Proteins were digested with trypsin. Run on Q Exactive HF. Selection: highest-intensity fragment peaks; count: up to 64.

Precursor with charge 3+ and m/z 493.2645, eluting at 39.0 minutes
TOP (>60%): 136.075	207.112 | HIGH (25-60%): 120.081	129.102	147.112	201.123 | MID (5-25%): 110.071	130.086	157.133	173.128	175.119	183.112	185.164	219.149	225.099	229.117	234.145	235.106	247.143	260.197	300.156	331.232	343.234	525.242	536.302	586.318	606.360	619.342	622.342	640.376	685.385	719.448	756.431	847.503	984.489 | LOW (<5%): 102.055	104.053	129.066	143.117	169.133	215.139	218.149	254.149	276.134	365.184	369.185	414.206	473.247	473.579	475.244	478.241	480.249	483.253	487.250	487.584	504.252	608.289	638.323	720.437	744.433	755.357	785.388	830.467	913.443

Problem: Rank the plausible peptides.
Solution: AYATSHQIFQAIK
Confidence in the match: secure

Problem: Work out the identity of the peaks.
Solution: imm. Y = 136.08, a2 = 207.11, y1-H2O = 129.10, y1 = 147.11, imm. F = 120.08, imm. H = 110.07, y1-NH3 = 130.09, b2 = 235.11, y7 = 847.50, y11^2 = 622.34, y2 = 260.20, y5 = 606.36, y6 = 719.45, y3 = 331.23, internal-SH = 225.10, y9^2 = 536.30, prec-NH3^3 = 487.58, y7-NH3 = 830.47, internal-FQ = 276.13

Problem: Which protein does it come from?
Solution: MICOS complex subunit (Apool, A6IV95), residues 168 to 180.